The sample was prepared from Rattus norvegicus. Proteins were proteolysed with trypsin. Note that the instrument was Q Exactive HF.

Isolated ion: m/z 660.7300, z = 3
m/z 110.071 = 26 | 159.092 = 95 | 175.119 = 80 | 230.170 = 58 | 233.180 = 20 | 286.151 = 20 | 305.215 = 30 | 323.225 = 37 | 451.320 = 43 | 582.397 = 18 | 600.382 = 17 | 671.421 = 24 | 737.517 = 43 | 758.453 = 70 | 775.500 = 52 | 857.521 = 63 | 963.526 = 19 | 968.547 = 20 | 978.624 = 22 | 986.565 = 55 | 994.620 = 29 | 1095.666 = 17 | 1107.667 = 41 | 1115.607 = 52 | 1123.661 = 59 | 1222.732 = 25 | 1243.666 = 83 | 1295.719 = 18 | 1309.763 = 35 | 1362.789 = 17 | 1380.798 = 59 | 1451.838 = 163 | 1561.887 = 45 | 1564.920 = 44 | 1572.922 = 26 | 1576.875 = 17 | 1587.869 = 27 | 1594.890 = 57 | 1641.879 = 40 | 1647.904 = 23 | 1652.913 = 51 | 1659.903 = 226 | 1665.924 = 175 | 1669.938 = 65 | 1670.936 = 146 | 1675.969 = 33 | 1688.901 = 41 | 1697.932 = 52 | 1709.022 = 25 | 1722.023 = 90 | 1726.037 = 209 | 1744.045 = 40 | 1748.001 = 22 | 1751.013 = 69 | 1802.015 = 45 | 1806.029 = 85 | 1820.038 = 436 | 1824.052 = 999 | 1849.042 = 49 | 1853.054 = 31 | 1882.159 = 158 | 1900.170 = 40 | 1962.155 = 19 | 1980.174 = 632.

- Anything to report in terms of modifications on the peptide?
  Yes, it carries a TMTpro tag on the N-terminus and a TMTpro tag on K1.

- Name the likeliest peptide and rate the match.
  (tmtpro)-K(tmtpro)QEEVSAAIIQR
Confidence in the match: high, 99%

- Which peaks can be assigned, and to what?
  1980.174: prec, 1451.838: b_8, 1243.666: y_11, 175.119: y_1, 758.453: y_7, 857.521: y_8, 1123.661: b_4, 1380.798: b_7, 986.565: y_9, 1115.607: y_10, 1564.920: b_9, 737.517: b_1, 1309.763: b_6, 305.215: whole tag, 994.620: b_3, 1222.732: b_5, 671.421: y_6, 286.151: y_2-NH3, 968.547: y_9-H2O, 600.382: y_5, 1362.789: b_7-H2O, 1095.666: a_4

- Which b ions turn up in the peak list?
  b1, b3, b4, b5, b6, b7, b8 and b9.